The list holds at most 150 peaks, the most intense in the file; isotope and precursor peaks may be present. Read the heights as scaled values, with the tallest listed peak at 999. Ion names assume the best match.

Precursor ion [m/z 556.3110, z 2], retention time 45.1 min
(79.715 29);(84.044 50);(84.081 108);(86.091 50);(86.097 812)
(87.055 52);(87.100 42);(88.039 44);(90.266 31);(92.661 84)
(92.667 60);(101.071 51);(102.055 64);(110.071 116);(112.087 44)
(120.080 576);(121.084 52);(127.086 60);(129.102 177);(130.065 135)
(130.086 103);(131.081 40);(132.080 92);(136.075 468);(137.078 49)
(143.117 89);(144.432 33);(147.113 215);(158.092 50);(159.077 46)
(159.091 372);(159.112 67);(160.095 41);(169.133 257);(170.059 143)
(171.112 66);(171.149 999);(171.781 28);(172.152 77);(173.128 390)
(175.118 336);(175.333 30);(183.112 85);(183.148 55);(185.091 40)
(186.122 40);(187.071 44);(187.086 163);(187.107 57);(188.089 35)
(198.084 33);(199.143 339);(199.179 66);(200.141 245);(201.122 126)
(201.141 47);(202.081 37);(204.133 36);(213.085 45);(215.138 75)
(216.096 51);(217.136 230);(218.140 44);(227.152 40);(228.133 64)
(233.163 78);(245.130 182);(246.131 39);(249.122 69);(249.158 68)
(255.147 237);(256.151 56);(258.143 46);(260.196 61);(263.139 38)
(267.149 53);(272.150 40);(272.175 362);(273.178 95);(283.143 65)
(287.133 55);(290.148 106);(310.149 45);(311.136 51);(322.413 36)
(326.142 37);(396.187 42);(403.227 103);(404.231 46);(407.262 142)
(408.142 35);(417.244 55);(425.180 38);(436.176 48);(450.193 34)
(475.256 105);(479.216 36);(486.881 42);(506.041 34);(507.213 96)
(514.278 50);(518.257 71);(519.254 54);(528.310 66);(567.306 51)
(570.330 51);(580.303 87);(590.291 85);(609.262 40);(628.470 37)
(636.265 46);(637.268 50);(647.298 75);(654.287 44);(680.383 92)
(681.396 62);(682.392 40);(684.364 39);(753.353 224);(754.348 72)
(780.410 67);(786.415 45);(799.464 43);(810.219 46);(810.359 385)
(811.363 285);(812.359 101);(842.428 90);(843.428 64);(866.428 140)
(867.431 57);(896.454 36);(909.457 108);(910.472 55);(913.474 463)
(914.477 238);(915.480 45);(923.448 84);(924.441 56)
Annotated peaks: [(147.113, "y1 +K"), (260.196, "y2 +I"), (407.262, "y3 +F"), (570.330, "y4 +Y"), (684.364, "y5 +N"), (842.428, "y7 +GT"), (913.474, "y8 +A"), (199.143, "b2 +VV"), (129.102, "y1-H2O"), (130.086, "y1-NH3"), (896.454, "y8-NH3"), (171.149, "a2"), (228.133, "VAG internal"), (425.180, "NYF internal"), (84.081, "imm(K-NH3)"), (86.097, "imm(L/I)"), (87.055, "imm(N)"), (120.080, "imm(F)"), (136.075, "imm(Y)"), (87.100, "imm(L/I)+i"), (121.084, "imm(F)+i"), (137.078, "imm(Y)+i"), (172.152, "a2+i"), (843.428, "y7+i"), (914.477, "y8+i"), (915.480, "y8+2i")]
Suggested sequence: VVAGTNYFIK
Estimated probability: 95%
Elemental formula: C53H82N12O14 | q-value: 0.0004 | Protein: Cystatin-B (CSTB, P04080) | Position in protein: 47-56 | Organism: Homo sapiens | Observed mass: 1110.607 Da | Cleavage: one end was not made by the enzyme | Stretches of unproven order: G4-T5

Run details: Sample from Homo sapiens. Conditions of this sample: material: saliva. The proteins had been digested by trypsin. Instrument and fragmentation method: Q Exactive, HCD.